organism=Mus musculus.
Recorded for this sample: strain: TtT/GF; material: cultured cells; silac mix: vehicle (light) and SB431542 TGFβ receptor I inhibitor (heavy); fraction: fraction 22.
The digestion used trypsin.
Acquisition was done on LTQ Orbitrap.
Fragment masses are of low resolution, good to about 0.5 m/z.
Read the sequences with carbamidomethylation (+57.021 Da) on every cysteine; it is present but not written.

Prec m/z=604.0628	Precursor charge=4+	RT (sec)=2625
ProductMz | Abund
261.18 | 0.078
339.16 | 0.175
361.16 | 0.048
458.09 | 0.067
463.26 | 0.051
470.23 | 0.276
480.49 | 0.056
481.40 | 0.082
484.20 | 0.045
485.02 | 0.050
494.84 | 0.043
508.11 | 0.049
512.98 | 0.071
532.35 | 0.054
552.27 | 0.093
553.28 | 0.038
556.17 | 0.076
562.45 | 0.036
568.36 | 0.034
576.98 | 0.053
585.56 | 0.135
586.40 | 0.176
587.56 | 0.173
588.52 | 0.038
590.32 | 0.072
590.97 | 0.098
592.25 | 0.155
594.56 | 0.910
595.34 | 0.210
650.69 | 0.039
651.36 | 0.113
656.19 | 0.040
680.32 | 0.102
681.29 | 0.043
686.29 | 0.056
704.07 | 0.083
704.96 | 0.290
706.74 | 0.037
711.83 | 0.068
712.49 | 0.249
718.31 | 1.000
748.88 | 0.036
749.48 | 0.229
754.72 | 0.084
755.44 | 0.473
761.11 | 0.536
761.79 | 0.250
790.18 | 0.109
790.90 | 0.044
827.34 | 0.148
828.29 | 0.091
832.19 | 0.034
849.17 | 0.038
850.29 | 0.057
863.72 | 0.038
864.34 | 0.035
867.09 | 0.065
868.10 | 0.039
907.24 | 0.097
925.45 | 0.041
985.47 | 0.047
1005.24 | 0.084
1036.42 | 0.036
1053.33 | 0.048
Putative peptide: METTHSFGNPSISVSTQQPPK(+6.02)K(+6.02)
Reliability: almost certain
Other possibilities: none in contention
Modified residues: a heavy SILAC label on K21 and a heavy SILAC label on K22 | Theoretical neutral mass: 2412.2146 Da | Mass error: +3.1 ppm | Share of listed intensity explained: 27% | Source protein: Lipoma-preferred partner homolog (Lpp, Q8BFW7) | Protein's organism: Mus musculus | Measured neutral mass: 2412.222 Da | Order not fixed by the main ion series: M1-E2, H5-N9, P10-V14, S15-Q18, P19-K21
Explained peaks: 261.18 b2+ | 481.40 y4+ | 586.40 b11-H2O++ | 651.36 y18+++ | 704.96 y13++ | 718.31 y20+++ | 754.72 b21+++ | 761.79 y14++ or y21+++ | 925.45 y8+ | 1005.24 b9+